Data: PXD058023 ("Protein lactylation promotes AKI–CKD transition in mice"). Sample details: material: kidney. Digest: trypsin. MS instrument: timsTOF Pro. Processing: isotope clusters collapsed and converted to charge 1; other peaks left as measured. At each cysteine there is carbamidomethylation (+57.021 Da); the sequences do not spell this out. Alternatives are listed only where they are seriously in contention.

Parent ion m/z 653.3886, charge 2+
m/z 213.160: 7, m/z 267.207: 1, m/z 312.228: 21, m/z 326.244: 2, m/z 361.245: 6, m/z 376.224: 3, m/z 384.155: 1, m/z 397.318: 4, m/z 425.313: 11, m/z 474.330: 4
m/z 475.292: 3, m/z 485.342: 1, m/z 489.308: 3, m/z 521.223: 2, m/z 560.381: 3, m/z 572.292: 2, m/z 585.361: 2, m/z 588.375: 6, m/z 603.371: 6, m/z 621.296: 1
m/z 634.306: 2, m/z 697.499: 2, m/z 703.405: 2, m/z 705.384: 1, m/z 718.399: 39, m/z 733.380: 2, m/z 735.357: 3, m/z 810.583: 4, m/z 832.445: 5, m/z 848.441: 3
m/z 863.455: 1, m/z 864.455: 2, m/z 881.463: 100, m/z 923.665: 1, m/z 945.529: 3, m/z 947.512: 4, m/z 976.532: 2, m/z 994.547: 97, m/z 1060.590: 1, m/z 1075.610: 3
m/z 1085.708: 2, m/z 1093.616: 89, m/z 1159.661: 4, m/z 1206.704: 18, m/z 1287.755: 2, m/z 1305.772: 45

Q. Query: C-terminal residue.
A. Lysine [K].

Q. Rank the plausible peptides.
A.
1. VLVLYDEIK[hydroxyisobutyryl]K (confidence 90%)

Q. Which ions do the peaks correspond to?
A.
y6	881.463
y7	994.547
y8	1093.616
p	1305.772
y5	718.399
b3	312.228
y9	1206.704
b4	425.313
b2	213.160
y2	361.245
y4	603.371
b5	588.375
b7	832.445
a4	397.318
b9	1159.661
y3	474.330
a5	560.381
int(VLY)	376.224
int(LVLY)	489.308
y8-H2O	1075.610
b8	945.529
b6	703.405
int(LYDE)	521.223
y7-H2O	976.532
int(DEIK[hydroxyisobutyryl])	572.292
int(LVL)	326.244
y4-H2O	585.361
y6-H2O	863.455

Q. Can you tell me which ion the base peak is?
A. The peak at m/z 881.463 belongs to y6, i.e. the last 6 residues (YDEIKK), charge 1+.

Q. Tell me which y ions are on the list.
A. y2, y3, y4, y5, y6, y7, y8 and y9.